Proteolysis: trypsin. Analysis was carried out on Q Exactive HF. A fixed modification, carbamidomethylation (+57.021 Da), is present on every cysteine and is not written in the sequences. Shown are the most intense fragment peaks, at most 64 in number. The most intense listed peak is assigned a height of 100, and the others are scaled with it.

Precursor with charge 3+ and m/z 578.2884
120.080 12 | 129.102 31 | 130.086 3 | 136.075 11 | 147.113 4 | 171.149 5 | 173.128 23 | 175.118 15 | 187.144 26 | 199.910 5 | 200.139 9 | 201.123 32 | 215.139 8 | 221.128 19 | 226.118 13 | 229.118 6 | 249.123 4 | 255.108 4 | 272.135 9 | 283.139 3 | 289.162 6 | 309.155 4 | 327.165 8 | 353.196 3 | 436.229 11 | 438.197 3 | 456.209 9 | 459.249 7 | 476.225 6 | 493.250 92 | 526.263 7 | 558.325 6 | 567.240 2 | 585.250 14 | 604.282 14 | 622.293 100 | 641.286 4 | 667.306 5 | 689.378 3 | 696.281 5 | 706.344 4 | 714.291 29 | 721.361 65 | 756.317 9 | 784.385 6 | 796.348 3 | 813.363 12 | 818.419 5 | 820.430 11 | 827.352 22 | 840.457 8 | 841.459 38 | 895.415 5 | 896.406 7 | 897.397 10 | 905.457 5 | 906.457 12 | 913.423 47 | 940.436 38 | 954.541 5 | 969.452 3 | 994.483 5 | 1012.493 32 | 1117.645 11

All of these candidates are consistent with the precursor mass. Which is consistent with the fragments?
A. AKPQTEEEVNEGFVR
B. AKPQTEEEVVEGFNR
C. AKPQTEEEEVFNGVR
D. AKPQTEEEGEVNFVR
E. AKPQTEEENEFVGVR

B = AKPQTEEEVVEGFNR. b and y ions that find a matching peak: 8 for A, 12 for B, 6 for C, 6 for D and 6 for E.

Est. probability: 99%
Fragment assignments: y5 (622.293), y4 (493.250), y6 (721.361), b8 (913.423), b9 (1012.493), internal EV-28 (201.123), internal PQTEEE (714.291), y1 (175.118), internal PQTEE (585.250), y10^2 (604.282), internal PQ (226.118), imm. F (120.080), y3 (436.229), y7 (820.430), internal PQTE (456.209), y2-17 (272.135), b2 (200.139), internal PQT (327.165), b8-17 (896.406), internal EV (229.118), y2 (289.162), y4-17 (476.225), b7 (784.385), b9-18 (994.483), b8-18 (895.415), internal PQT-18 (309.155)